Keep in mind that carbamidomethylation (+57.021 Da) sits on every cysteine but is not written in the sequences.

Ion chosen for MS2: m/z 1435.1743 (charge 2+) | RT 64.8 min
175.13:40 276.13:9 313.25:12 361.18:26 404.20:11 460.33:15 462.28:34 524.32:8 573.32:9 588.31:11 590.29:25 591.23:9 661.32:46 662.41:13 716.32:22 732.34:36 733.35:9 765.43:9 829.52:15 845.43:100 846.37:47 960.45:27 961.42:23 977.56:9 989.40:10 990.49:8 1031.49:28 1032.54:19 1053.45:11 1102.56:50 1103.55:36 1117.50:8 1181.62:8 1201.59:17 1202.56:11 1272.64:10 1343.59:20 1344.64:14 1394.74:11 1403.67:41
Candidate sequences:
1. LAQM[Oxidation]QQLSHQDDDAAVAADLAAQTGER [confident, 99%]
Modifications: oxidation on M4; Elemental formula: C116H189N37O46S; Matched intensity: 85%; Observed mass: 2868.334 Da; Order not fixed by the main ion series: L1-Q3, G25-E26
Annotation:
y1+	175.13
y3+	361.18
y4+	462.28
y5+	590.29
y6+	661.32
y7+	732.34
y8+	845.43
y9+	960.45
y10+	1031.49
y11+	1102.56
y12+	1201.59
y13+	1272.64
y14+	1343.59
y19++	977.56
b3+	313.25
b4+	460.33
b5+	588.31
b6+	716.32
b7+	829.52
b9+	1053.45
b10+	1181.62
y5-NH3+	573.32
b12-NH3+	1394.74
y5+ isotope	591.23
y6+ isotope	662.41
y7+ isotope	733.35
y8+ isotope	846.37
y10+ isotope	1032.54
y11+ isotope	1103.55
y12+ isotope	1202.56
y14+ isotope	1344.64

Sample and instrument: Species: Salmonella phage SPN3US. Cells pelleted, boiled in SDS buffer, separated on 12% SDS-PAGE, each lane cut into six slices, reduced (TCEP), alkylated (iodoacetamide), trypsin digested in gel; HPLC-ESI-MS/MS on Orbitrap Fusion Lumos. Recorded for this sample: material: cells; medium: M9CA medium with glucose. Digested with trypsin. What were the spectra measured on? Orbitrap Fusion Lumos. MS2 resolution: low (0.5 m/z tolerance).